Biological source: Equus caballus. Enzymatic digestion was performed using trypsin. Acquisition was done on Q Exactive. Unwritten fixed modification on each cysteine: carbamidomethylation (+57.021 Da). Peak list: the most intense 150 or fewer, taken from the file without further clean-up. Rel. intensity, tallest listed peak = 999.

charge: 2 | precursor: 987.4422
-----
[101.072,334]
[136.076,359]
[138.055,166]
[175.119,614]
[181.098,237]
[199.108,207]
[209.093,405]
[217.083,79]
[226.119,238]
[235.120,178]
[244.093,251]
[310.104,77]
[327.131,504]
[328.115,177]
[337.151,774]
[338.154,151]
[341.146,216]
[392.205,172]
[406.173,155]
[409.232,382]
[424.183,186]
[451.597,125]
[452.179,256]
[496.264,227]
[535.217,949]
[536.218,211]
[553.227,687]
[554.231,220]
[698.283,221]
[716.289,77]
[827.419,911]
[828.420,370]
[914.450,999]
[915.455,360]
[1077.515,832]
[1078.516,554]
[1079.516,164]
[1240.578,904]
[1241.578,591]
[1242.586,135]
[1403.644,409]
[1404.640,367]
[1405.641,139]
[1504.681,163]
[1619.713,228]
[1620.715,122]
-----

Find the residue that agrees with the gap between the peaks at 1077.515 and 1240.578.
It works out to 163.063, which fits tyrosine (Y) (residue mass 163.063).

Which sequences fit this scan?
EPQDTYYYSPFSSPHR
Chance of being right: 0.99

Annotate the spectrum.
914.450 [y8], 827.419 [y7], 1240.578 [y10], 1077.515 [y9], 337.151 [b3-H2O], 553.227 [b5-H2O], 175.119 [y1], 1241.578 [y10 13C], 1078.516 [y9 13C], 1403.644 [y11], 209.093 [b2-H2O], 409.232 [y3], 828.420 [y7 13C], 1404.640 [y11 13C], 915.455 [y8 13C], 136.076 [immonium Y], 101.072 [immonium Q], 452.179 [b4-H2O], 244.093 [int QD], 226.119 [int PQ], 1619.713 [y13], 496.264 [y4], 554.231 [b5-H2O 13C], 341.146 [int PQD], 199.108 [a2], 235.120 [int PH], 392.205 [y3-NH3], 1079.516 [y9 13C2], 1504.681 [y12], 338.154 [b3-H2O 13C], 1405.641 [y11 13C2], 1242.586 [y10 13C2], 1620.715 [y13 13C], 217.083 [int DT], 716.289 [b6-H2O]